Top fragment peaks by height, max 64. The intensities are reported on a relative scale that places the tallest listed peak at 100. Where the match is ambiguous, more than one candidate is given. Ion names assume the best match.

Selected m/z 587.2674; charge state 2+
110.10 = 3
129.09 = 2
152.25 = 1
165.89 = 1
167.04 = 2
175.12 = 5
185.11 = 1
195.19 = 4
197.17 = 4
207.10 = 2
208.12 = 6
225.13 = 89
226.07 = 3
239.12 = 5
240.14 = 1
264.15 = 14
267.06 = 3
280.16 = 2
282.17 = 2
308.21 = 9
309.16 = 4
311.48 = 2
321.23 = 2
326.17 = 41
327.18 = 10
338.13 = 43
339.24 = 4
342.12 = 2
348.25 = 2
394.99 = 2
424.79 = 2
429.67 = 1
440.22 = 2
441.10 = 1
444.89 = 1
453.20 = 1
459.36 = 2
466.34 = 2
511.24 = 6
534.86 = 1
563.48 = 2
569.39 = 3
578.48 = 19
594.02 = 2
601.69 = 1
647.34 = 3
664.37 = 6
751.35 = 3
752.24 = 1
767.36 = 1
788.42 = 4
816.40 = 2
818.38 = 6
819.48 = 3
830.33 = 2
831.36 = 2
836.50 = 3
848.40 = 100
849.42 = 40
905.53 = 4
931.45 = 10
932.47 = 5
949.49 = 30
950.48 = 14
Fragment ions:
110.10,immonium H
175.12,y1
197.17,a2
207.10,b2-H2O
208.12,b2-NH3
225.13,b2
308.21,b3-H2O
321.23,y2-NH3
326.17,b3
338.13,y2
424.79,y7++
453.20,y3
578.48,parent-H2O++
647.34,y5-NH3
664.37,y5
751.35,y6
752.24,y6 iso1
818.38,b8-H2O
831.36,y7-NH3
836.50,b8
848.40,y7
849.42,y7 iso1
931.45,y8-H2O
949.49,y8
950.48,y8 iso1
Best match: SHTPSPNDYR
Confidence in the match: high, 99%
Could also be: none
Modifications: none; Theoretical neutral mass: 1172.5210 Da; Precursor error: -0.7 ppm; Intensity explained: 80%; Cleavages seen: 7 of 9; Protein: Myozenin-3 (MYOZ3, Q8TDC0); Residues: 183-192; Residues the ladder does not order: S1-H2, P6-N7

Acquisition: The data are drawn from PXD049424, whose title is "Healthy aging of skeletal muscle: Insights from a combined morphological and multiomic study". Sample from Homo sapiens. Recorded for this sample: material: skeletal muscle biopsy; clinical group: healthy (no neuromuscular disorder); extract: whole tissue protein lysate, tryptic digest. The digest was prepared with trypsin. Instrument: Orbitrap Fusion Lumos, HCD. Fragment tolerance: 0.5 m/z.